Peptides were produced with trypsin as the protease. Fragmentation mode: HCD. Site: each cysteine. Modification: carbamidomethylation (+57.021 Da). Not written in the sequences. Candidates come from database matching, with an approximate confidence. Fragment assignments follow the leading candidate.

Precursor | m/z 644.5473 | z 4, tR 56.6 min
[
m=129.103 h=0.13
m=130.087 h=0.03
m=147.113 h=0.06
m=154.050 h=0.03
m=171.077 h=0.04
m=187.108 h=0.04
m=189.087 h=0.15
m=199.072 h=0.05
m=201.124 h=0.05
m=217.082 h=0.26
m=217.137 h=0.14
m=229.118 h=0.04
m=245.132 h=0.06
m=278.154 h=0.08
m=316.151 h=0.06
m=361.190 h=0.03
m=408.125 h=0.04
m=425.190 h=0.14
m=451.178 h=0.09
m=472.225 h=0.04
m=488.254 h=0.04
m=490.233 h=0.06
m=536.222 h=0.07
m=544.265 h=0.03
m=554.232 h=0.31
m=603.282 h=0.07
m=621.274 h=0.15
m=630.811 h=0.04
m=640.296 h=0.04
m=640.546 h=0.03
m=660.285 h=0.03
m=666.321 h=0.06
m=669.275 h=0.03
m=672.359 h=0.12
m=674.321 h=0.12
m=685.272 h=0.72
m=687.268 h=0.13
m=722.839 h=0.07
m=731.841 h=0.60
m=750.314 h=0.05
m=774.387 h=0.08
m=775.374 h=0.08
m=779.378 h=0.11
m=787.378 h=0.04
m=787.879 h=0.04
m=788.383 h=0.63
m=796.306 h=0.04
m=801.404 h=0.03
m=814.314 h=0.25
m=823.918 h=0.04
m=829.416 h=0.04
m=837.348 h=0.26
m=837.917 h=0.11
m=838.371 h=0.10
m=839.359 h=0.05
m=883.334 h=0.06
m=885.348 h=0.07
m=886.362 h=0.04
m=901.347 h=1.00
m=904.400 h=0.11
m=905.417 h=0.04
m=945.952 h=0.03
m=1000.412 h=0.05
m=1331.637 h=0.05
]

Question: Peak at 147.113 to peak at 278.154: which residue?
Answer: Gap 131.041: methionine (M), residue mass 131.040.

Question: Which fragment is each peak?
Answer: 901.347: y7, 685.272: y5, 788.383: b14^2, 731.841: b13^2, 554.232: y4, 217.082: int. SE, 837.348: y7-64, 814.314: y6, 189.087: int. SE-28, 621.274: y5-64, 425.190: y3, 217.137: a2, 129.103: y1-18, 674.321: b6, 779.378: b14-18^2, 837.917: b15^2, 451.178: y7^2, 278.154: y2, 775.374: b7, 722.839: b13-18^2, 603.282: b5, 536.222: y4-18, 316.151: int. DLS, 147.113: y1, 245.132: b2, 490.233: y4-64, 883.334: y7-18, 1000.412: y8, 750.314: y6-64, 199.072: int. SE-18, 201.124: int. LS, 488.254: b4, 630.811: b11^2, 640.296: prec-17^4, 796.306: y6-18, 187.108: int. VS, 408.125: int. MEM(ox), 229.118: int. DL, 945.952: b17^2, 640.546: prec-17^4 isotope, 361.190: y3-64, 130.087: y1-17

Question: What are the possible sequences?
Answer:
- MLKDDATEKDLSDLVSEMEM(ox)MK (probable)
- MLKDDATEKDLSDLVSEMEMM(ox)K (unlikely)
The site of the modification is ambiguous.

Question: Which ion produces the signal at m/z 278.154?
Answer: m/z 278.154 is assigned as y2, that is, the last 2 residues (MK), charge 1+.

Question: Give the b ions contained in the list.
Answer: b2, b4, b5, b6, b7, b11, b13, b14, b15 and b17.

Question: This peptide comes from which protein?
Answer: Fibroblast growth factor receptor 2 (FGFR2, P21802), residues 518 to 539.